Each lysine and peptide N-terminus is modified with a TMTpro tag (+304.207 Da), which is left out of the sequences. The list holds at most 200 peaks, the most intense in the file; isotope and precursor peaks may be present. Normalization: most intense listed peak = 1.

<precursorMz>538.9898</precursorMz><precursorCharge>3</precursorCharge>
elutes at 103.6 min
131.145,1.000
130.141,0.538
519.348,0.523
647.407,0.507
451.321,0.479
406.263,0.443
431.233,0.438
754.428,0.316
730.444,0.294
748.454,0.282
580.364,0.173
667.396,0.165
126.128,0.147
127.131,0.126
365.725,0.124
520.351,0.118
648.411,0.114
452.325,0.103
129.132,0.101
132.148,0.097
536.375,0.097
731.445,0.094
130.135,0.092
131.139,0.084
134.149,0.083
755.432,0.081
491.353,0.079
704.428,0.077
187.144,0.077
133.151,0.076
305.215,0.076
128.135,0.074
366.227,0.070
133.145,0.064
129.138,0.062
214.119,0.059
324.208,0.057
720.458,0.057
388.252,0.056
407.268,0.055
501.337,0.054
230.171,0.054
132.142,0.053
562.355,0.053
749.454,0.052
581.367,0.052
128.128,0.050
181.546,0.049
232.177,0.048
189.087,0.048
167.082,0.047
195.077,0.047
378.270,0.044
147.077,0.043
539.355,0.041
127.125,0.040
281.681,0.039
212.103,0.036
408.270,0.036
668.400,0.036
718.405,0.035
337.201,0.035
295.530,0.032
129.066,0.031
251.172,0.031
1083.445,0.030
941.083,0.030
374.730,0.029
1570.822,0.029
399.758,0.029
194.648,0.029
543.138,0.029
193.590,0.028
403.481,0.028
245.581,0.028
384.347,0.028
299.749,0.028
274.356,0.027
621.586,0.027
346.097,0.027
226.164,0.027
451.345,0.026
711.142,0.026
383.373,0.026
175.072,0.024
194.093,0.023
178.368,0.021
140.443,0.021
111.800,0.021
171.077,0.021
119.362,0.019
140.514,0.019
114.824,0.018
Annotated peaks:
451.321	y1 +K
226.164	y1 2+
580.364	y2 +E
667.396	y3 +S
754.428	y4 +S
406.263	b1 +T
519.348	b2 +L
647.407	b3 +Q
748.454	b4 +T
562.355	y2-H2O
281.681	y2-H2O 2+
501.337	b2-H2O
730.444	b4-H2O
378.270	a1
491.353	a2
720.458	a4
147.077	int(SS-CO)
175.072	int(SS)
305.215	tag ion
126.128	reporter ion
127.125	reporter ion
127.131	reporter ion
128.128	reporter ion
128.135	reporter ion
129.132	reporter ion
129.138	reporter ion
130.135	reporter ion
130.141	reporter ion
131.139	reporter ion
131.145	reporter ion
132.142	reporter ion
132.148	reporter ion
133.145	reporter ion
133.151	reporter ion
134.149	reporter ion
407.268	b1 iso1
452.325	y1 iso1
520.351	b2 iso1
581.367	y2 iso1
648.411	b3 iso1
668.400	y3 iso1
731.445	b4-H2O iso1
749.454	b4 iso1
755.432	y4 iso1
Top candidate: TLQTLSSEK (0.99)
Mods: only the fixed ones | Formula: C58[13C]14H125N13[15N]4O23 | Mass error: -0.6 ppm | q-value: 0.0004 | Protein match: Serine/threonine-protein kinase DCLK1 (Dclk1, Q9JLM8) | Taxon: Mus musculus | Neutral mass: 1613.948 Da | Order not fixed by the main ion series: none

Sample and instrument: The sample material stems from Mus musculus. Conditions of this sample: strain: Ts65Dn x B6C3F1 offspring; material: cerebral cortex synaptic fraction; extract: Triton-insoluble synaptic fraction. For digestion, trypsin was used. Data acquired on Orbitrap Fusion.